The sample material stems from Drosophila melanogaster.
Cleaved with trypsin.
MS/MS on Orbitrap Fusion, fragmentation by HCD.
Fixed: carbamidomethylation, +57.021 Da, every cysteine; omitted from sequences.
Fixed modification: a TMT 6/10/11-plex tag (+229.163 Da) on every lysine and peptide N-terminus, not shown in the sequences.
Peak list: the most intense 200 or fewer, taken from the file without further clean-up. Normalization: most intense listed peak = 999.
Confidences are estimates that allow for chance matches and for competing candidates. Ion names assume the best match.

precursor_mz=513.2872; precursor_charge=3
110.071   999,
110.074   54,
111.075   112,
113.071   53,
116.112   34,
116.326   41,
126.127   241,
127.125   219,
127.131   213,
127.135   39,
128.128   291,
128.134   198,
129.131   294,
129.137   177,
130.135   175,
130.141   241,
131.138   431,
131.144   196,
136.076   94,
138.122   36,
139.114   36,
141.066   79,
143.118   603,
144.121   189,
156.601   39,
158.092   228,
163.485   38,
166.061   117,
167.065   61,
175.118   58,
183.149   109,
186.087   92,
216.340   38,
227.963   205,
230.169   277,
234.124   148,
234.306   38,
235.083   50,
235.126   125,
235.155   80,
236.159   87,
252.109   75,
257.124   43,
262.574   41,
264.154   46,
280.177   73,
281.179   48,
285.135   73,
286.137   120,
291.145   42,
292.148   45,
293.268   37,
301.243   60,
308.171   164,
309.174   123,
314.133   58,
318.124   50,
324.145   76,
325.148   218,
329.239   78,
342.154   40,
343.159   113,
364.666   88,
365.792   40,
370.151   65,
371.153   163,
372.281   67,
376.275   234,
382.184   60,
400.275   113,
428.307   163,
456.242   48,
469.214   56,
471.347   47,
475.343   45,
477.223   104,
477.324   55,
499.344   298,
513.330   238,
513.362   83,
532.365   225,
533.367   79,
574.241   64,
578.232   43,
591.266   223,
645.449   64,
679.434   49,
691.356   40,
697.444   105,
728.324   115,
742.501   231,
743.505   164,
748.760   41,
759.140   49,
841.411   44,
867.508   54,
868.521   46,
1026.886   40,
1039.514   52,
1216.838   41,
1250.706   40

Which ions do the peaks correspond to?
175.118 y1 +R | 477.223 y4 +AAC | 591.266 y5 +N | 728.324 y6 +H | 364.666 y6(2+) | 841.411 y7 +L | 1039.514 y9 +PT | 329.239 b1 +V | 428.307 b2 +V | 499.344 b3 +A | 697.444 b5 +PT | 158.092 y1-NH3 | 318.124 y2-NH3 | 574.241 y5-NH3 | 679.434 b5-H2O | 301.243 a1 | 471.347 a3 | 257.124 internal-NAA | 110.071 H immonium | 230.169 intact tag | 126.127 tag reporter | 127.125 tag reporter | 127.131 tag reporter | 127.135 tag reporter | 128.128 tag reporter | 128.134 tag reporter | 129.131 tag reporter | 129.137 tag reporter | 130.135 tag reporter | 130.141 tag reporter | 131.138 tag reporter | 131.144 tag reporter | 111.075 H immonium iso1

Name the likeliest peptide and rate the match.
VVAPTLHNAACR
P(correct): 0.99

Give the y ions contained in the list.
y1, y4, y5, y6, y7 and y9.

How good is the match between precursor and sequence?
0.0 ppm, based on a calculated m/z of 513.2872.

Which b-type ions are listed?
b1, b2, b3 and b5.